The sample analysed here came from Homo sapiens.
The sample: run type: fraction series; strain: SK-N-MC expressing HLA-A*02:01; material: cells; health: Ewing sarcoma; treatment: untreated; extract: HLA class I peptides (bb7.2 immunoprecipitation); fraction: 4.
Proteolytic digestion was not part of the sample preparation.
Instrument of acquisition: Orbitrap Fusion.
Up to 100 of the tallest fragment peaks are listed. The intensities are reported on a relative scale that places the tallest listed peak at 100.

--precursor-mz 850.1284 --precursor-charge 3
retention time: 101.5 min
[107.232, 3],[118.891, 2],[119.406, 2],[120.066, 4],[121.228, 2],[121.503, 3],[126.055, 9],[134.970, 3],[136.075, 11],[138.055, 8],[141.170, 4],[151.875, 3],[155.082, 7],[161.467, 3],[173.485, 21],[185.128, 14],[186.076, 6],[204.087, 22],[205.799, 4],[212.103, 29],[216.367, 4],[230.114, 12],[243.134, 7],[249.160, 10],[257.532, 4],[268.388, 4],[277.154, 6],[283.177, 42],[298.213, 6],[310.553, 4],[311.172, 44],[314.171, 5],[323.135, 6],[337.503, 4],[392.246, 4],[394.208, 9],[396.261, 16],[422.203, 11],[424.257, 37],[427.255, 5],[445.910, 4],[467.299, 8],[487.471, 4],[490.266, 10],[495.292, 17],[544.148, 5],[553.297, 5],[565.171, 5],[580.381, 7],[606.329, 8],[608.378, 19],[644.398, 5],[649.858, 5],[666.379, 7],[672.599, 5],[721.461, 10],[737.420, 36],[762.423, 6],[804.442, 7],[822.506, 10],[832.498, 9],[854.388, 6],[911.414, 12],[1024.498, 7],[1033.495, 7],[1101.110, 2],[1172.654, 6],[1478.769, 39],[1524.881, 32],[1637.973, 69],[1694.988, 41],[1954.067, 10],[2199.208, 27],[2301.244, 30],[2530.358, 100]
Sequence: YLTSQLPPLREIILGPSSAYTQT [strong, 90%]
PTMs: none | Calculated monoisotopic mass: 2547.3585 Da | Mass error: +1.9 ppm | Intensity explained: 25% | Bonds covered: 7 of 22 | Protein's organism: Homo sapiens | Order not fixed by the main ion series: Y1-L2, T3-E11, P16-T21
Marked peaks: [(120.07, "y1+"), (136.08, "imm(Y)"), (230.11, "y2-H2O+"), (249.16, "a2+"), (277.15, "b2+"), (649.86, "b11++"), (854.39, "y8+"), (911.41, "y9+"), (1024.50, "y10+"), (1524.88, "b13+"), (1637.97, "b14+"), (1694.99, "b15+"), (2301.24, "b21+")]